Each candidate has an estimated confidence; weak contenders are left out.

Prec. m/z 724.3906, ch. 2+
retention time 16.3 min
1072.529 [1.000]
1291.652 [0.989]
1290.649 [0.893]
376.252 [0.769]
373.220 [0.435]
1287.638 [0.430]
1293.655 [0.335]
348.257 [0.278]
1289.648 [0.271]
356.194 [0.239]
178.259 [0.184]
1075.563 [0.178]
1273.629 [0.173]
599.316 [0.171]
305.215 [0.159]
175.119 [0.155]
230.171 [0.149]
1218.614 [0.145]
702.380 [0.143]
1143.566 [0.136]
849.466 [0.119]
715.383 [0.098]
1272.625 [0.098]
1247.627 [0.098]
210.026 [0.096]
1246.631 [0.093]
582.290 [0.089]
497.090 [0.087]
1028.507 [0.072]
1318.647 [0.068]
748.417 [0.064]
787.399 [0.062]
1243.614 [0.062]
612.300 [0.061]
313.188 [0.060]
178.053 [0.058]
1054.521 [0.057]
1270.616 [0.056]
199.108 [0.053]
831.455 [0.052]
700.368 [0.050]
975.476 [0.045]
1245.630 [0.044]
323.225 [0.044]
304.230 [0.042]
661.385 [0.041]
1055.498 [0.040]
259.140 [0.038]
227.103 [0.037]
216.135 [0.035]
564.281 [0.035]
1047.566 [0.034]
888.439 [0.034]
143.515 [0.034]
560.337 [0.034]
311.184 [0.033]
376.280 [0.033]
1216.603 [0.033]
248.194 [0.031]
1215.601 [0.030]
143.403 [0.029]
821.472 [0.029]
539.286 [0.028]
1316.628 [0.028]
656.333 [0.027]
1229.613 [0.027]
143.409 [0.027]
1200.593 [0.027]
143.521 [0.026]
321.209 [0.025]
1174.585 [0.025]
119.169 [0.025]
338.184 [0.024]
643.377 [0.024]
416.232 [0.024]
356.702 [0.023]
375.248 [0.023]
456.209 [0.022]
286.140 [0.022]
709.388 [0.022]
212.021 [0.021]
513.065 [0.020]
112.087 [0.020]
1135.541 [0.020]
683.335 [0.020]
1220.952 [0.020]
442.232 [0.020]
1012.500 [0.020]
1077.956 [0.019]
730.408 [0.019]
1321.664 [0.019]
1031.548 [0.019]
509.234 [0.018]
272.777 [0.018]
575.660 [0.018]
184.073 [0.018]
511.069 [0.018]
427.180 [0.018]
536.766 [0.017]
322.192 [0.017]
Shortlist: {"[TMTpro]-APSTSTPEPTR": "very high"}
Formula: C55[13C]7H103N15[15N]2O22 | Theoretical neutral mass: 1446.7639 Da | Precursor error: +1.9 ppm | Bond coverage: 8 of 10 | Precursor neutral mass: 1446.767 Da | Order not fixed by the main ion series: P7-E8, P9-T10
Matched peaks: 112.09: Imm-R-NH3, 175.12: y1, 259.14: y2-NH3, 286.14: PST internal, 305.22: whole tag, 348.26: a1, 356.19: y3-NH3, 373.22: y3, 376.25: b1, 536.77: y10++, 560.34: b3, 582.29: y5-NH3, 599.32: y5, 643.38: b4-H2O, 661.39: b4, 683.34: y6-NH3, 700.37: y6, 715.38: precursor-H2O++, 730.41: b5-H2O, 748.42: b5, 787.40: y7, 821.47: a6, 831.46: b6-H2O, 849.47: b6, 888.44: y8, 975.48: y9, 1047.57: a8, 1054.52: y10-H2O, 1055.50: y10-NH3, 1072.53: y10, 1075.56: b8

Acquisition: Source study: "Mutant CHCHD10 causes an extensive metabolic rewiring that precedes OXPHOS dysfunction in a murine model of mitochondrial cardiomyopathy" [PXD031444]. The material is from Mus musculus. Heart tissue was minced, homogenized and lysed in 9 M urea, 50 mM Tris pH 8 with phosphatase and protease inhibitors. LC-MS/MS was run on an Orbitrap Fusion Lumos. Recorded for this sample: material: heart. Protein cleavage by trypsin. Instrument: Orbitrap Fusion Lumos; fragmentation: HCD.